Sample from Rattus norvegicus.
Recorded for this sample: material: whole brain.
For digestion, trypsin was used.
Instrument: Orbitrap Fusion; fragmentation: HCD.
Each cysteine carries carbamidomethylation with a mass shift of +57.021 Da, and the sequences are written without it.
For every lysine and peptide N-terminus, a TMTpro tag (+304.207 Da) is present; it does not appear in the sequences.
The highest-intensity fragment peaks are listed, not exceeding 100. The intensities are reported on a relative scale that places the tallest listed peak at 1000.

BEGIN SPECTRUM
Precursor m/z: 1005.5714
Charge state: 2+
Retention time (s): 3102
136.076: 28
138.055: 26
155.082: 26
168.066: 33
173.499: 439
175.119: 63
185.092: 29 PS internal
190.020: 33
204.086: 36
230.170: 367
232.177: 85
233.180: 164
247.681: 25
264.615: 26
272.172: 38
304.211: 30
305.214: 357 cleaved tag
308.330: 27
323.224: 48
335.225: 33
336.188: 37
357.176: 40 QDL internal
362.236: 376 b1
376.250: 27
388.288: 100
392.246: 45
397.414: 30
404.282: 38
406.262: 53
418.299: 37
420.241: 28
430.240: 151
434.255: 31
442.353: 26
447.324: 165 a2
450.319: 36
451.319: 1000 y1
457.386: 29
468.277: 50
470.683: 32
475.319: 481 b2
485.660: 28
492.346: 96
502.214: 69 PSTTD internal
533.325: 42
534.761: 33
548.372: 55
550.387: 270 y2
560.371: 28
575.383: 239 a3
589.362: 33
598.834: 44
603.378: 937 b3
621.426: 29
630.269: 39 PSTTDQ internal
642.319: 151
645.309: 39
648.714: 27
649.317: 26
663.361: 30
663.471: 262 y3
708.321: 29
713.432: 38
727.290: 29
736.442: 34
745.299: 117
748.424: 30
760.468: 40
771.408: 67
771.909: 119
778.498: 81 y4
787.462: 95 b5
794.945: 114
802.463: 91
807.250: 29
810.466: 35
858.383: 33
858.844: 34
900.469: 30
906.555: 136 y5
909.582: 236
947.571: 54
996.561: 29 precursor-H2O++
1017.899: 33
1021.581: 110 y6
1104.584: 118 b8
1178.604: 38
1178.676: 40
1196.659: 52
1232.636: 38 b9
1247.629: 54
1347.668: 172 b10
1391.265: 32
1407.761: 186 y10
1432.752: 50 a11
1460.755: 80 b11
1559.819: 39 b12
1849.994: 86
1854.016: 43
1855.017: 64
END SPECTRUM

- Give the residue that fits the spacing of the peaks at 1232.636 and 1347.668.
  The spacing comes out at 115.032. That corresponds to aspartate (D), residue mass 115.027.

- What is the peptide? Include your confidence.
  GLQPSTTDQDLVK
Estimated probability: 0.99

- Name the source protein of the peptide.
  RNA binding motif, single stranded interacting protein 2 (Rbms2, F7EVG9), residues 99 to 111.

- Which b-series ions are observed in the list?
  b1, b2, b3, b5, b8, b9, b10, b11 and b12.

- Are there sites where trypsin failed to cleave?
  It has none.